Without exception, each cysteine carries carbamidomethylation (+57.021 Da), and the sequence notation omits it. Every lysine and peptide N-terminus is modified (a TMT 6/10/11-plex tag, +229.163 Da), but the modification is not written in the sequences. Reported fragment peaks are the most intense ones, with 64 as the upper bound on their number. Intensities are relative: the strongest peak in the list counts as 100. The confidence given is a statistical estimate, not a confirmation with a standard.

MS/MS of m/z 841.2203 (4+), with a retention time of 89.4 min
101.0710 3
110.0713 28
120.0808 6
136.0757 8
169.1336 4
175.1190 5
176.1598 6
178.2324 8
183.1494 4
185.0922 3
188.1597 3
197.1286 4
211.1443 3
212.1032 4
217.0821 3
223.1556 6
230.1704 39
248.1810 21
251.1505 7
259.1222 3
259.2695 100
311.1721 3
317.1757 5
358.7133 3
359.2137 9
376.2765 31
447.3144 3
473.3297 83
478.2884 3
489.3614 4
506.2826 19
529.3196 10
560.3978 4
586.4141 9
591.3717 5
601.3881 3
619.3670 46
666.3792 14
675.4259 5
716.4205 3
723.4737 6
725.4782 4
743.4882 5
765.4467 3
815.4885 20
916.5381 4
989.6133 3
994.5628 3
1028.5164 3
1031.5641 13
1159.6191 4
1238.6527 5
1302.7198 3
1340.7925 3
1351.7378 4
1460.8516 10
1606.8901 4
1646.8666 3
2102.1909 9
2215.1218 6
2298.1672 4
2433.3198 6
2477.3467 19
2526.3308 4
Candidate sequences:
  EFLPVTDQTPALTLHEGNTPLIHLPK, carrying a sodium ion in place of a proton (+21.982 Da) at an undetermined site, probability 0.90
Protein match: Threonine synthase (thrC, P04990); Precursor neutral mass: 3360.852 Da
Peak annotations:
376.2765  y1
473.3297  y2
586.4141  y3
723.4737  y4
1606.8901  y12
2102.1909  y17
359.2137  b1
506.2826  b2
619.3670  b3
716.4205  b4
815.4885  b5
916.5381  b6
1031.5641  b7
1159.6191  b8
2215.1218  b18
2526.3308  b21
994.5628  y16-17(2+)
2298.1672  b19-18
478.2884  a2
591.3717  a3
169.1336  int. PV-28
183.1494  int. LP-28
197.1286  int. PV
211.1443  int. LP
217.0821  int. TD
223.1556  int. LH-28
251.1505  int. LH
101.0710  imm. Q
110.0713  imm. H
120.0808  imm. F
230.1704  intact tag

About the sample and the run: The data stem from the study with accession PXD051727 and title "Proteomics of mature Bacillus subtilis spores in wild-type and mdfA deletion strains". Taxonomy: Bacillus subtilis PY79. Sample details: strain: PY79; material: mature spores; extract: high pH reversed-phase peptide fraction; fraction: 5. The peptides come from proteins digested with trypsin. Source instrument: Orbitrap Fusion.